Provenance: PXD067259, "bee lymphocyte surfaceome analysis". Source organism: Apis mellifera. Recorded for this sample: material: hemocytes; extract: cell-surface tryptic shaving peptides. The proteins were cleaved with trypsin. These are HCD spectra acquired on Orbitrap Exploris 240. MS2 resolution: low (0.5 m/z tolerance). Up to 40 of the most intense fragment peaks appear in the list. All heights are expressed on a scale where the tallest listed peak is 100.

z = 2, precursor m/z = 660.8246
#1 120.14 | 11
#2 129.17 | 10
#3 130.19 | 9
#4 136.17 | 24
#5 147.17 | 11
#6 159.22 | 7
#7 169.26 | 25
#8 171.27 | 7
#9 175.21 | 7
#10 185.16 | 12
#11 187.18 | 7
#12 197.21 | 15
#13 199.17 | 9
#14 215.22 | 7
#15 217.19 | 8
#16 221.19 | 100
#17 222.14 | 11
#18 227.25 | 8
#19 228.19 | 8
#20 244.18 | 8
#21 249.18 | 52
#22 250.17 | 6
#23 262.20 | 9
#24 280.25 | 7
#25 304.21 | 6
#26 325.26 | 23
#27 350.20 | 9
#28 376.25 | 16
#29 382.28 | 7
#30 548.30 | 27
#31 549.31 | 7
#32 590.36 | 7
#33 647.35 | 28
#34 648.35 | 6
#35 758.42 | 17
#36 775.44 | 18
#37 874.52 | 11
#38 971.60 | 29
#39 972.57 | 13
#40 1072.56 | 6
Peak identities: 147.17 (y1), 262.20 (y2), 376.25 (y3), 548.30 (y5), 647.35 (y6), 775.44 (y7), 874.52 (y8), 971.60 (y9), 1072.56 (y10), 249.18 (b2), 350.20 (b3), 129.17 (y1-H2O), 244.18 (y2-H2O), 758.42 (y7-NH3), 221.19 (a2), 120.14 (Imm-F), 549.31 (y5 iso1), 648.35 (y6 iso1), 972.57 (y9 iso1)
Best hit: TFTPVQVGDNDK, 0.99
Modified residues: none
Elemental formula: C57H89N15O21
Calculated mass: 1319.6357 Da
Mass error: -0.8 ppm
Explained intensity: 64%
Taxon: Apis mellifera
Residues whose order the peaks leave open: T1-F2, G8-D9